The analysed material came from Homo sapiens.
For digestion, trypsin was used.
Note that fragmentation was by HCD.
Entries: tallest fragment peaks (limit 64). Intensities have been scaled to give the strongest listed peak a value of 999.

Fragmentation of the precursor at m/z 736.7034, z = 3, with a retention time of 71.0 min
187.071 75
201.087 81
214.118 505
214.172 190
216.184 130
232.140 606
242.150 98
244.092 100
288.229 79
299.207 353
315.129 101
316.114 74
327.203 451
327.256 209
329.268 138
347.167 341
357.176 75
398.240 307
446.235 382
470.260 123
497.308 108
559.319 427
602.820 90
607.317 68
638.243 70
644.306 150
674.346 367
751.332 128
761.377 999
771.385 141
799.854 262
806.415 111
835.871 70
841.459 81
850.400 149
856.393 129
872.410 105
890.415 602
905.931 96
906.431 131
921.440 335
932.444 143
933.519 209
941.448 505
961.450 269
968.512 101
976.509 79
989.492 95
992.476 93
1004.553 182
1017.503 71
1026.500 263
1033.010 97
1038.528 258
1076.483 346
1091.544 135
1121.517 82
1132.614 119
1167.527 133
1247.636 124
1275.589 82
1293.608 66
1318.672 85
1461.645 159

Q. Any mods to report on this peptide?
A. Yes. Reportable: carbamylation on the N-terminus.

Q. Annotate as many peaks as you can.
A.
232.140	y2 +GR
347.167	y3 +D
446.235	y4 +V
559.319	y5 +L
674.346	y6 +D
761.377	y7 +S
890.415	y8 +E
961.450	y9 +A
1076.483	y10 +D
1275.589	y12 +AQ
1461.645	y14 +GE
799.854	y15++ +H
856.393	y16++ +I
905.931	y17++ +V
941.448	y18++ +A
1026.500	y20++ +GI
214.118	b2 +(carb)-LG
327.203	b3 +I
398.240	b4 +A
497.308	b5 +V
933.519	b9
1004.553	b10 +A
1132.614	b11 +Q
1247.636	b12 +D
1318.672	b13 +A
872.410	y8-H2O
932.444	y18-H2O++
299.207	a3
187.071	internal GE
201.087	internal EA
242.150	internal GIA
244.092	internal QD
315.129	internal AQD
316.114	internal DAE
906.431	y17++ iso1

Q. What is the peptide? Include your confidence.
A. (carb)-LGIAVIHGEAQDAESDLVDGR, probability 99%

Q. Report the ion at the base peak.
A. m/z 761.377 = y7; the last 7 residues (SDLVDGR), charge 1+.